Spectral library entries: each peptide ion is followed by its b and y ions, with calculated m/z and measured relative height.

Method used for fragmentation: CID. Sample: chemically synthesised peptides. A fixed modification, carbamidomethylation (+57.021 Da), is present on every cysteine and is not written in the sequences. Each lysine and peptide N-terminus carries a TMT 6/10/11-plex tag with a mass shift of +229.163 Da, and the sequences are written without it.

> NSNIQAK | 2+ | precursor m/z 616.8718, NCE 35
344.213[42.3] = b1
344.731[7.7] = y4++
376.276[100.0] = y1
401.753[3.8] = y5++
431.245[30.8] = b2
445.269[11.5] = y6++
447.313[57.7] = y2
545.288[80.8] = b3
575.371[100.0] = y3
658.372[65.4] = b4
688.456[30.8] = y4
786.431[57.7] = b5
802.498[26.9] = y5
857.468[46.1] = b6
889.530[57.7] = y6

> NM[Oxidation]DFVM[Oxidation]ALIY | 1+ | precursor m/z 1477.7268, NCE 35
606.275[12.0] = b3
725.390[1.0] = y6
753.344[7.0] = b4
852.412[19.0] = b5
999.448[10.0] = b6
1070.485[18.0] = b7
1183.569[55.0] = b8
1296.653[100.0] = b9

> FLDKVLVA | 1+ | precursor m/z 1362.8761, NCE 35
605.350[12.0] = b3
758.534[16.0] = y5
873.561[3.0] = y6
962.608[23.0] = b4
986.645[4.0] = y7
1061.676[41.0] = b5
1174.760[67.0] = b6
1273.828[100.0] = b7

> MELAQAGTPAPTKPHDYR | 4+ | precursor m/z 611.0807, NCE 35
229.778[2.0] = y5+++
338.182[33.0] = y2
344.164[1.0] = y5++
414.898[5.0] = y8+++
438.577[1.0] = y9+++
453.209[1.0] = y3
470.928[27.0] = y10+++
490.253[4.0] = b2
504.610[4.0] = y11+++
523.618[2.0] = y12+++
547.297[5.0] = y13+++
573.317[2.0] = y7++
590.268[7.0] = y4
603.337[13.0] = b3
621.843[12.0] = y8++
657.362[8.0] = y9++
674.374[13.0] = b4
687.321[4.0] = y5
702.047[8.0] = b16+++
705.888[100.0] = y10++
756.412[8.0] = y11++
784.923[23.0] = y12++
802.433[12.0] = b5
820.441[11.0] = y13++
873.470[5.0] = b6
877.997[2.0] = b13++
930.492[3.0] = b7
1031.539[5.0] = b8